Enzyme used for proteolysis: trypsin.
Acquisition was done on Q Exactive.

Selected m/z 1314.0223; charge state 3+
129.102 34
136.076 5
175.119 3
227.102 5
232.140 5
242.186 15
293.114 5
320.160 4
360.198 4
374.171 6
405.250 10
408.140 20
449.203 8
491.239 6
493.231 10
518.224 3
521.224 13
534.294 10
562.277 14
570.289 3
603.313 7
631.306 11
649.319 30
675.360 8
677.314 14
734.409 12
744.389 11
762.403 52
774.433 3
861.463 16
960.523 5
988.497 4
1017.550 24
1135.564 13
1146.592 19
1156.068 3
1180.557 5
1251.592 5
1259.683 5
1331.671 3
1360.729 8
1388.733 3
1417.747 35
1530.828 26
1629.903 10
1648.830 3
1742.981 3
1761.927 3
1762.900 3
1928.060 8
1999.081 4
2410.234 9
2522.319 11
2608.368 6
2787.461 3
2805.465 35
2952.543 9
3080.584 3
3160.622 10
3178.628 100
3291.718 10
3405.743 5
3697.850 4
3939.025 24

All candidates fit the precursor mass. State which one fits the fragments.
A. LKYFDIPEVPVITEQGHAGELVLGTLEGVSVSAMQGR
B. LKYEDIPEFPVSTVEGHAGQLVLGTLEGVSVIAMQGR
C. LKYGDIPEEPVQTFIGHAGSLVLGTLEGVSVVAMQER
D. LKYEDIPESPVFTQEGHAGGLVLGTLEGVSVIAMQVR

Answer: B
How many b and y ions match? 10 for A, 34 for B, 4 for C and 11 for D.

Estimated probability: 99%
Peak labels: 136.076 is immonium Y, 175.119 is y1, 227.102 is PE internal, 232.140 is y2, 242.186 is b2, 293.114 is YE internal, 360.198 is y3, 374.171 is PEF internal, 405.250 is b3, 408.140 is YED internal, 491.239 is y4, 521.224 is YEDI internal, 534.294 is b4, 562.277 is y5, 570.289 is PEFPV internal, 631.306 is b5-H2O, 649.319 is b5, 675.360 is y6, 734.409 is a6, 744.389 is b6-H2O, 762.403 is b6, 774.433 is y7, 861.463 is y8, 960.523 is y9, 988.497 is b8, 1017.550 is y10, 1135.564 is b9, 1146.592 is y11, 1156.068 is b21^2+, 1259.683 is y12, 1331.671 is b11, 1360.729 is y13, 1388.733 is b26-H2O^2+, 1417.747 is y14, 1530.828 is y15, 1629.903 is y16, 1742.981 is y17, 1928.060 is y19, 1999.081 is y20, 2410.234 is b22, 2522.319 is y25, 2787.461 is y28-H2O, 2805.465 is y28, 2952.543 is y29, 3160.622 is y31-H2O, 3178.628 is y31, 3291.718 is y32